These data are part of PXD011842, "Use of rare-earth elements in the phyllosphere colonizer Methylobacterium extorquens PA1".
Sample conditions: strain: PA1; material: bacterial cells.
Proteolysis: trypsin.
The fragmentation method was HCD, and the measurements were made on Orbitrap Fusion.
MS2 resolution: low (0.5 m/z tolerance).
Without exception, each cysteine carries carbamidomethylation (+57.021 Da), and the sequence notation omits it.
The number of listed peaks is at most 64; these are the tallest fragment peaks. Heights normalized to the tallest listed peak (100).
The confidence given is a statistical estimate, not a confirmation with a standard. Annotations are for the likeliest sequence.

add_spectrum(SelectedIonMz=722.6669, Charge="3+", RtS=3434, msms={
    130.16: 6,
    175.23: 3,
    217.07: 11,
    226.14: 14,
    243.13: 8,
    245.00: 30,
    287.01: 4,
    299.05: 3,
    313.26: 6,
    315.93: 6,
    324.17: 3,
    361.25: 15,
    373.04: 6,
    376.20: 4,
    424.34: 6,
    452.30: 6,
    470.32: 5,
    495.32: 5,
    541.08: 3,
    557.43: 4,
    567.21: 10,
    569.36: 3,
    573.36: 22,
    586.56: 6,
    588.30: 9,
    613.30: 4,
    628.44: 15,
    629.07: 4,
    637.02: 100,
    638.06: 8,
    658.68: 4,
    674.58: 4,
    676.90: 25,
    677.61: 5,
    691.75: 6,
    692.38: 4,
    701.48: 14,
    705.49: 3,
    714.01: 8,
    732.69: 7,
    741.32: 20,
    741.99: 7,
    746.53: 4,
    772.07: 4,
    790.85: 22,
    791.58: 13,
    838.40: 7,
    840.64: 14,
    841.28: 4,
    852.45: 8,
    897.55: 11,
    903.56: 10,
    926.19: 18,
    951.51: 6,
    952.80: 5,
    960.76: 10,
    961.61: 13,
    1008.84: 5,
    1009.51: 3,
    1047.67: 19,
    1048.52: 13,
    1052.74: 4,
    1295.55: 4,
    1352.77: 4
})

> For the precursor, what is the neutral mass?
2164.979 Da, calculated as (m/z − 1.00728) × 3.

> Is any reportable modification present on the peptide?
No modification to report.

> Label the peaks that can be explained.
175.23 y1 | 361.25 y3 | 573.36 y5 | 701.48 y6 | 838.40 y7 | 951.51 y8 | 1052.74 y9 | 1295.55 y11 | 1352.77 y12 | 676.90 y12++ | 741.32 y13++ | 790.85 y14++ | 840.64 y15++ | 897.55 y16++ | 926.19 y17++ | 961.61 y18++ | 245.00 b2 | 373.04 b4 | 903.56 b17++ | 569.36 b6-NH3 | 217.07 a2

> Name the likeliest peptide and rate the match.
{"DEAGNVVEGGWTLHQPDGER": "99%"}

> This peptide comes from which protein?
Aconitate hydratase (acnA, A0A2N9AR27), residues 735 to 754; the same sequence is also encoded elsewhere (other genes: 1).